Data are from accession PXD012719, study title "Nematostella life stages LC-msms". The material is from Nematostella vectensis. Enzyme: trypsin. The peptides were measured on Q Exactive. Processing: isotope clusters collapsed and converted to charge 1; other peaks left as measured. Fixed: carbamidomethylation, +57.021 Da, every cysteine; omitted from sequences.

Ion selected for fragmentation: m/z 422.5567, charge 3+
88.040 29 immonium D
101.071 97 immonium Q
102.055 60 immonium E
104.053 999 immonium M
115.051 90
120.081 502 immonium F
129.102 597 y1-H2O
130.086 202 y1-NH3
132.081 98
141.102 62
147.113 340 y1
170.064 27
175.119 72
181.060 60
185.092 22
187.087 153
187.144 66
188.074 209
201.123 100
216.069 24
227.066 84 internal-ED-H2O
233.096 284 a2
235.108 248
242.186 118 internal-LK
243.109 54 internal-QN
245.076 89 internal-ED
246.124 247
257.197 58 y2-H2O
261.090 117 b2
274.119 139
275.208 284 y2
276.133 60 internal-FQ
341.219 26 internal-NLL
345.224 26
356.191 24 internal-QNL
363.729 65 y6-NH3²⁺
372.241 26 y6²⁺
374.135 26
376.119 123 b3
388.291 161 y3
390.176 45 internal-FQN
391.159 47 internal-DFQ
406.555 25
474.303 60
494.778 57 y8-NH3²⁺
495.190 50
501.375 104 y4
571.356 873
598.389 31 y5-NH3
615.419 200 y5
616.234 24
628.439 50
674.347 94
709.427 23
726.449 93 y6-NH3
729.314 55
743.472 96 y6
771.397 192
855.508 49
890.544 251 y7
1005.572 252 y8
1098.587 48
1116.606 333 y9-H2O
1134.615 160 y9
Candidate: MEDFQNLLKK, probability 0.99
Formula: C56H92N14O17S | Monoisotopic mass: 1264.6486 Da | Error: -0.2 ppm | Share of listed intensity explained: 65% | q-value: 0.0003 | From protein: Glycosyl hydrolase family 13 catalytic domain-containing protein (NEMVEDRAFT_v1g122234, A7SL23) | Position in protein: 41-50 | Protein's organism: Nematostella vectensis | Observed mass: 1264.648 Da